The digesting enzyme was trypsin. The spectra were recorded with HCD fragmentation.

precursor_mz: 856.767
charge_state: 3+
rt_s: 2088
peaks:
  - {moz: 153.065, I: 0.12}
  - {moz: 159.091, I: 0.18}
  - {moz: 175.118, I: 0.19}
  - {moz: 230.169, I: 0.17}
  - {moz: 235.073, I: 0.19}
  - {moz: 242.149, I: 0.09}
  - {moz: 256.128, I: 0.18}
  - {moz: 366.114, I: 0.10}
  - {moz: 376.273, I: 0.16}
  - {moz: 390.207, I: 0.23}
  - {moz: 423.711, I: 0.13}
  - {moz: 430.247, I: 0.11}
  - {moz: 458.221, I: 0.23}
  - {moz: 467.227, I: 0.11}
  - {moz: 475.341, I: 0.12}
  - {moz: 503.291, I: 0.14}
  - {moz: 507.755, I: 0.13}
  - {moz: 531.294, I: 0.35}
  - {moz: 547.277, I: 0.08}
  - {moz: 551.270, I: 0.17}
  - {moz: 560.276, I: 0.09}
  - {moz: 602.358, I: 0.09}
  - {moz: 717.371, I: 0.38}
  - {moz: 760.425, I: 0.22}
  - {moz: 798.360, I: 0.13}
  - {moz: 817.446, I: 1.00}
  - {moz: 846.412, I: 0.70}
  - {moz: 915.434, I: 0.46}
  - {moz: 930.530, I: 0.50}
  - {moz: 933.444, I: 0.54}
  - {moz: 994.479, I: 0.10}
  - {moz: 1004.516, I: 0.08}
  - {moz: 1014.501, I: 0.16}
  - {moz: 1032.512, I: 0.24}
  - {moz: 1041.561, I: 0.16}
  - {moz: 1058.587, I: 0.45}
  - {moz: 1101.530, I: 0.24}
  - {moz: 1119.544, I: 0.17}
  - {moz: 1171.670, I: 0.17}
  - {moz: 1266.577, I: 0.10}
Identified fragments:
175.118,y1
390.207,y4
503.291,y5
602.358,y6
760.425,y8
817.446,y9
930.530,y10
1058.587,y11
1171.670,y12
430.247,b2
531.294,b3
717.371,b4
846.412,b5
933.444,b6
1032.512,b7
1119.544,b8
1266.577,b9
1041.561,y11-NH3
915.434,b6-H2O
1014.501,b7-H2O
1101.530,b8-H2O
1004.516,a7
235.073,internal SM(ox)
242.149,internal LQ
366.114,internal SM(ox)M
159.091,W immonium
230.169,cleaved tag
Putative peptide: (tmt)-EATWESVSM(ox)MLQLGGTVIGSAR
How sure: 85%
Not ruled out: (tmt)-EATWESVSMM(ox)LQLGGTVIGSAR - 10%
Too few site-determining ions to place the modification firmly.
Elemental formula: C107[13C]4H183N28[15N]O36S2
Calculated mass: 2567.2926 Da
Intensity explained: 81%
Bond coverage: 17 of 21
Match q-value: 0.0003